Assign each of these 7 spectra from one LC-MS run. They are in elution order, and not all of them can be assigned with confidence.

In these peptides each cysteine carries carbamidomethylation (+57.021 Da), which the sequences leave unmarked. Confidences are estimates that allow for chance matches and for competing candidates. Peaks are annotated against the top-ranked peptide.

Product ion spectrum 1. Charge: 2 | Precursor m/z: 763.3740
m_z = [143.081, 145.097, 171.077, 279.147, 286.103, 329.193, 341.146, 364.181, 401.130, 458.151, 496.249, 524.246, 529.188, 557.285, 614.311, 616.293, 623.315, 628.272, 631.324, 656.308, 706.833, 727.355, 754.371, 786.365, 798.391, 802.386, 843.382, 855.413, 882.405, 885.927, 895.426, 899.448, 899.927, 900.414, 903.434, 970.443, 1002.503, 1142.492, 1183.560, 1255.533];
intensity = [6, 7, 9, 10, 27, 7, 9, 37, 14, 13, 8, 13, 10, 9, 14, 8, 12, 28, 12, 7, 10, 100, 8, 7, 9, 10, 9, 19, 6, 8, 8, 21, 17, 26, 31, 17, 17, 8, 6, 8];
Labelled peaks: a5+ (496.25), b5+ (524.25), b6+ (623.32), y6+ (631.32), y13++ (656.31), y14++ (706.83), prec-H2O++ (754.37), y8+ (802.39), b9+ (895.43), y9+ (903.43), y10+ (1002.50)
Best match: ITDGHVTGNPCGGIK
How sure: strong
Could also be: none
Formula: C63H104N20O22S | Monoisotopic mass: 1524.7355 Da | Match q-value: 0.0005 | From protein: Collagen alpha-2(VI) chain (Col6a2, A6JKC0) | Termini: one end was not made by the enzyme

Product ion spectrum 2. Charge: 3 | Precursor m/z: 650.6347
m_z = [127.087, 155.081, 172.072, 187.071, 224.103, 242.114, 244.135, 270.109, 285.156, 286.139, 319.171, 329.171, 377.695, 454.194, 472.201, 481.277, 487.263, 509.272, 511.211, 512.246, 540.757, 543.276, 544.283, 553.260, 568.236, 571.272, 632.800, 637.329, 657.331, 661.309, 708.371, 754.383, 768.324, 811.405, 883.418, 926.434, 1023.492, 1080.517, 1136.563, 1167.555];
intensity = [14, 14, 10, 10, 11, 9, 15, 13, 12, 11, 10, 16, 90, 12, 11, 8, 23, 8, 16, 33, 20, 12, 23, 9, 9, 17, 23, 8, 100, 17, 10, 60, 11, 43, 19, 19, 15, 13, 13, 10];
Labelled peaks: no ion series assigned
Best match: no reliable match

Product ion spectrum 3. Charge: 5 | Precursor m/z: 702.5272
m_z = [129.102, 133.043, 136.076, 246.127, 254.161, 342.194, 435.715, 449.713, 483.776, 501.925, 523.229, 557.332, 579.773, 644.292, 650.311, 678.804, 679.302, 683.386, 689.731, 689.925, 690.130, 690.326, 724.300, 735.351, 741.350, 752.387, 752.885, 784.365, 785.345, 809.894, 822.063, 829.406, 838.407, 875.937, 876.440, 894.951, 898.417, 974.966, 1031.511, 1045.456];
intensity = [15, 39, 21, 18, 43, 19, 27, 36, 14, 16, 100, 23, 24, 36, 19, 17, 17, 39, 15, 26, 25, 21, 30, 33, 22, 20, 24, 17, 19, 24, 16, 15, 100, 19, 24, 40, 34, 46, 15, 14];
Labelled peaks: y1-H2O+ (129.10), imm. C(cam) (133.04), imm. Y (136.08), b2+ (254.16), b8++ (449.71), y13+++ (501.93), b9++ (523.23), y5+ (557.33), b10++ (579.77), b11++ (644.29), y17+++ (650.31), prec-CH4SO^5 (689.73), prec-CH4SO^5 isotope (689.93), prec-CH4SO^5 2nd isotope (690.13), prec-CH4SO^5 3rd isotope (690.33), b12++ (724.30), b7+ (735.35), y19+++ (741.35), y13++ (752.39), y13++ isotope (752.89), y20+++ (784.37), y14++ (809.89), y21+++ (822.06), y15-H2O++ (829.41), y15++ (838.41), y16++ (894.95), b8+ (898.42), y17++ (974.97), y18++ (1031.51), b9+ (1045.46)
Best match: RPHETGGYM[+15.9949]LECLCLGN[+0.9840]GKGEWTCKPIAEK
How sure: moderate
Could also be: none

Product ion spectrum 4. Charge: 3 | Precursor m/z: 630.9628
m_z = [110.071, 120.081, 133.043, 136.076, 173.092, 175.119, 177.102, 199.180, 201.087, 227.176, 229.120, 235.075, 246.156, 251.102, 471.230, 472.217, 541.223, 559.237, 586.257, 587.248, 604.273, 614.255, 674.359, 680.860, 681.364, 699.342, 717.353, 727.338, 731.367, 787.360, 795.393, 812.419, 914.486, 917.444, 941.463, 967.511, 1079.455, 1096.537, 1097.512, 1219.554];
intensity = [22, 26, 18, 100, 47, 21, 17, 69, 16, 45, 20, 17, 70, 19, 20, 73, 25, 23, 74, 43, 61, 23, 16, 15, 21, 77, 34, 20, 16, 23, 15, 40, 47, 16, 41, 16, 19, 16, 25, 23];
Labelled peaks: no ion series assigned
Best match: unassigned

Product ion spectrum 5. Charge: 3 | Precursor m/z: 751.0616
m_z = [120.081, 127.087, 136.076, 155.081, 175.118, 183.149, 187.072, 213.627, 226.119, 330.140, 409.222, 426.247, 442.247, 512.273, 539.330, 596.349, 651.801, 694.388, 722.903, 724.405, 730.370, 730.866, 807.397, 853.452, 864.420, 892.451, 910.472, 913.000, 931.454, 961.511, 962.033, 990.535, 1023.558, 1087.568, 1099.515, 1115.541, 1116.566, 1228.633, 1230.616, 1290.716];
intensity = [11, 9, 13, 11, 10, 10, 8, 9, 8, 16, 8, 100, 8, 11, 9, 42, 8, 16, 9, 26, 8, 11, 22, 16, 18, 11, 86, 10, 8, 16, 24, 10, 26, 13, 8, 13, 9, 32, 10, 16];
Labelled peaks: int(GP-CO) (127.09), int(GP) (155.08), y1+ (175.12), int(GE) (187.07), y4++ (213.63), b4+ (330.14), y4-NH3+ (409.22), y4+ (426.25), y5+ (539.33), y6+ (596.35), y14++ (694.39), y15++ (722.90), y7+ (724.41), b9+ (807.40), y8+ (853.45), b10+ (864.42), y9+ (910.47), y19++ (913.00), y10+ (1023.56), b13+ (1115.54), b14+ (1228.63), y13+ (1290.72)
Best match: GSQGPP[+15.9949]GPIGPPGLIGEQGIPGPR
How sure: moderate
Could also be: none

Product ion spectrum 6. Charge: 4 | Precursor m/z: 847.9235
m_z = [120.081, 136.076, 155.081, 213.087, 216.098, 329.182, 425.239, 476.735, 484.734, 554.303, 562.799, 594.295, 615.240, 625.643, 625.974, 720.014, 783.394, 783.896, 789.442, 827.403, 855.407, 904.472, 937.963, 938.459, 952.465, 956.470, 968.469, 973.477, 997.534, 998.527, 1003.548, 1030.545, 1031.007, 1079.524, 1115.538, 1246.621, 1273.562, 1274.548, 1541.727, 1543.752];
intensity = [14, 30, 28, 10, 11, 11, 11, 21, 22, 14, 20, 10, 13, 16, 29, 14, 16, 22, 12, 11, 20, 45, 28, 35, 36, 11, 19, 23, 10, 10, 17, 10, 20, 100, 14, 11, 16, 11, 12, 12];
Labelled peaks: b2+ (216.10), b3+ (329.18), b4-NH3+ (425.24), int(PDAPPD[+21.9819]) (615.24), y7+ (789.44), y8+ (904.47), y17++ (937.96), y17++ isotope (938.46), y18++ (973.48), y9+ (1003.55), y19++ (1031.01), y20++ (1079.52), y11+ (1246.62)
Best match: QSLILSTSQTTAPDAPPDPTVDQVDDTSIVVR with a sodium ion in place of a proton (+21.982 Da) (unlocalised)
How sure: weak
Could also be: none

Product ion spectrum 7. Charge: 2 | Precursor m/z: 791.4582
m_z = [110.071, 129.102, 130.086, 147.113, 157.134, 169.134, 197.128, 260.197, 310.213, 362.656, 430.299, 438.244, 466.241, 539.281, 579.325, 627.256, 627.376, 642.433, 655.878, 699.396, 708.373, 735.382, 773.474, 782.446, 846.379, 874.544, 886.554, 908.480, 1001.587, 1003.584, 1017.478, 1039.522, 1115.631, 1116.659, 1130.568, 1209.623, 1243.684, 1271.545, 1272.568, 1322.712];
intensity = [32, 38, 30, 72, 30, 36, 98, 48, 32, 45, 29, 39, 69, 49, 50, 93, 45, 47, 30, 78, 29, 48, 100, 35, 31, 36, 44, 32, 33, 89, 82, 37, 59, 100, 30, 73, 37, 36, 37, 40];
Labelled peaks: imm. H (110.07), y1-H2O+ (129.10), y1-NH3+ (130.09), y1+ (147.11), a2+ (157.13), y2+ (260.20), y4+ (430.30), a5+ (438.24), b5+ (466.24), b6+ (579.33), y12++ (655.88), y13++ (699.40), b7+ (708.37), prec-H2O++ (782.45), y8+ (874.54), b9+ (908.48), y9+ (1003.58), b10+ (1039.52), y10+ (1116.66), b12+ (1209.62), b13+ (1322.71)
Best match: ALSGHLETVMLGLLK
How sure: very strong
Could also be: none
Formula: C71H124N18O20S | Monoisotopic mass: 1580.8960 Da | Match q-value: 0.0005 | Termini: one end was not made by the enzyme

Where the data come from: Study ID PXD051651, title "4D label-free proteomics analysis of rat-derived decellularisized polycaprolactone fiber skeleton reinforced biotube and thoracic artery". The origin of the sample is Rattus norvegicus. Decellularized scaffolds trypsin-digested; peptides separated on EASY-nLC 1000 nano-UHPLC, NSI ionization, analysed label-free (4D) on Orbitrap Exploris 480. Cleaved with trypsin. The peptide ions were fragmented by HCD.